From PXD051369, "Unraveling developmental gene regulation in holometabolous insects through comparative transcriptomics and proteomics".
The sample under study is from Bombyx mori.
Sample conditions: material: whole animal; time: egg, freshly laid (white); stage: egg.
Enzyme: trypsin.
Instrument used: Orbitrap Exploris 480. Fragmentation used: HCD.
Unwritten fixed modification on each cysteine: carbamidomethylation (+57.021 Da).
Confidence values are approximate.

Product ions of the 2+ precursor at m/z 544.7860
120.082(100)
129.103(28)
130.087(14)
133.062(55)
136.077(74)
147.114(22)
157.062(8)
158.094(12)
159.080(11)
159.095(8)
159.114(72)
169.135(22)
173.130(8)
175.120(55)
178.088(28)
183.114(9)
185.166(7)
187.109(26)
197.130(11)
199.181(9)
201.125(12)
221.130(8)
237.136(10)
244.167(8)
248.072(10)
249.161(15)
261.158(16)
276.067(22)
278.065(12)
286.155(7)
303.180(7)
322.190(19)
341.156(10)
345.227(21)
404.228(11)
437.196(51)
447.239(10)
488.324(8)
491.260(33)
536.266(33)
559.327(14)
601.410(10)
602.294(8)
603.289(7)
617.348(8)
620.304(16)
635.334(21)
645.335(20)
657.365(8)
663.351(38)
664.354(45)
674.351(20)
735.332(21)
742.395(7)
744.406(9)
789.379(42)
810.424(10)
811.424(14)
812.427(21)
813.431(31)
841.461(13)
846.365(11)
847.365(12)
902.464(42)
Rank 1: SVIDDVDGLR - confident
PTMs: none
Theoretical neutral mass: 1087.5510 Da
Precursor error: +6.0 ppm
Intensity explained: 23%
Bond coverage: 6 of 9
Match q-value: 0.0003
From protein: N-acetyl-D-glucosamine kinase (100533207, E9JEH9)
Observed mass: 1087.557 Da
Residues the ladder does not order: S1-V2, V6-D7, G8-L9
Labelled peaks: 175.12 = y1 | 345.23 = y3 | 559.33 = y5 | 674.35 = y6 | 789.38 = y7 | 902.46 = y8 | 187.11 = b2 | 158.09 = y1-NH3 | 159.11 = a2